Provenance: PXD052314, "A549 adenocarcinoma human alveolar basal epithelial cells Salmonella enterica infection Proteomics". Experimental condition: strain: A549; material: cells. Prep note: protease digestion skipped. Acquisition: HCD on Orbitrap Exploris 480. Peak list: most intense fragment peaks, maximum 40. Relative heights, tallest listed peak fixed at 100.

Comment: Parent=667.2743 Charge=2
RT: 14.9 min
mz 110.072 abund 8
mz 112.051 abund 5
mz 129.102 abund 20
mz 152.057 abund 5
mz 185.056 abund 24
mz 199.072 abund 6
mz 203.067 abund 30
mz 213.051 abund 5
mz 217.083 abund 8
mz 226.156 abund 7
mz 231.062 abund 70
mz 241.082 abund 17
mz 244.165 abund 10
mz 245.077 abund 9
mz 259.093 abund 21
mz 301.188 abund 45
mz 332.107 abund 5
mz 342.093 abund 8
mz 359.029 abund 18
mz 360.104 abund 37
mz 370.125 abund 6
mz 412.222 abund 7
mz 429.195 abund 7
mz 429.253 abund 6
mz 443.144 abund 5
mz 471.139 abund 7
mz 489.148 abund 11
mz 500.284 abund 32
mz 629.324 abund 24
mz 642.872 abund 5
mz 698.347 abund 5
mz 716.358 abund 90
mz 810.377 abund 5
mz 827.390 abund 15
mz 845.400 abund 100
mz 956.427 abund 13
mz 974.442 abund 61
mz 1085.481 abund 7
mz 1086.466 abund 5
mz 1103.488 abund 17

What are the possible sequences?
DDEEESEAQGPK [very strong]

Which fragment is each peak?
845.400: y8
716.358: y7
231.062: b2
974.442: y9
301.188: y3
360.104: b3
500.284: y5
203.067: a2
629.324: y6
259.093: internal EE
129.102: y1-H2O
241.082: internal EE-H2O
1103.488: y10
827.390: y8-H2O
956.427: y9-H2O
489.148: b4
244.165: y2
245.077: internal DE
342.093: b3-H2O
217.083: internal ES
1085.481: y10-H2O
412.222: y4-NH3
226.156: y2-H2O
471.139: b4-H2O
199.072: internal ES-H2O
332.107: a3
213.051: b2-H2O
698.347: y7-H2O
1086.466: y10-NH3

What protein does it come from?
Tubulin beta-3 chain (TUBB3, Q13509, Homo sapiens), residues 439 to 450.

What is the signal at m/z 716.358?
m/z 716.358: y7, the last 7 residues (SEAQGPK), charge 1+.